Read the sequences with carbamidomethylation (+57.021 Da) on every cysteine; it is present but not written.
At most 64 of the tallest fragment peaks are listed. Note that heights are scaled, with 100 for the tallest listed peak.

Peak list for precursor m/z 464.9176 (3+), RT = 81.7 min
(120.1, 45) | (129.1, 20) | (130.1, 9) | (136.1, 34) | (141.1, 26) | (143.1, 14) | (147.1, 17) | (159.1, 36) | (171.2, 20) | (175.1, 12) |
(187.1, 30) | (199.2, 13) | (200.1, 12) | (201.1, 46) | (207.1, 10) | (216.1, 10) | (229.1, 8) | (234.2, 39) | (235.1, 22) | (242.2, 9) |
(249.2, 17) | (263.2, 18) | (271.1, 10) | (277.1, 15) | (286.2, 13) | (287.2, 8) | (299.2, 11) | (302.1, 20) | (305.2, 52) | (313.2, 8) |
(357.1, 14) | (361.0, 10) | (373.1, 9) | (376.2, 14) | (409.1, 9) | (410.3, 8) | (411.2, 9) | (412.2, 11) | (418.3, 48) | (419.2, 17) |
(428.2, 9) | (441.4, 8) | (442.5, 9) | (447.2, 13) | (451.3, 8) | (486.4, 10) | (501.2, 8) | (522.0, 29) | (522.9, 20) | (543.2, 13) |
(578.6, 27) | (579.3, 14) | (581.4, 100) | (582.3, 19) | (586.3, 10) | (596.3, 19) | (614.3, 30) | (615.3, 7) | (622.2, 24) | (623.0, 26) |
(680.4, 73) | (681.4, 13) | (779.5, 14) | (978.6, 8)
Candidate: GEDIGAAVVYLASK
Chance of being right: 0.99
Next best: -
Modifications: none | Elemental formula: C62H101N15O21 | Observed mass: 1391.731 Da
Marked peaks: 129.1 (y1-H2O), 136.1 (imm Y), 147.1 (y1), 159.1 (a2), 187.1 (b2), 216.1 (y2-H2O), 234.2 (y2), 302.1 (b3), 305.2 (y3), 357.1 (b8 2+), 418.3 (y4), 419.2 (y4 13C), 543.2 (b6), 581.4 (y5), 582.3 (y5 13C), 596.3 (b7-H2O), 614.3 (b7), 615.3 (b7 13C), 680.4 (y6), 681.4 (y6 13C), 779.5 (y7), 978.6 (y10)

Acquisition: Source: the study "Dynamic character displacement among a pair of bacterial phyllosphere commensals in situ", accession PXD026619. Organisms in this study: Rhizobium sp. Leaf68 and Sphingomonas sp. Leaf257. Enzymatic digestion was performed using trypsin. Instrument: Orbitrap Fusion (fragmentation by HCD). MS2 resolution: low (0.5 m/z tolerance).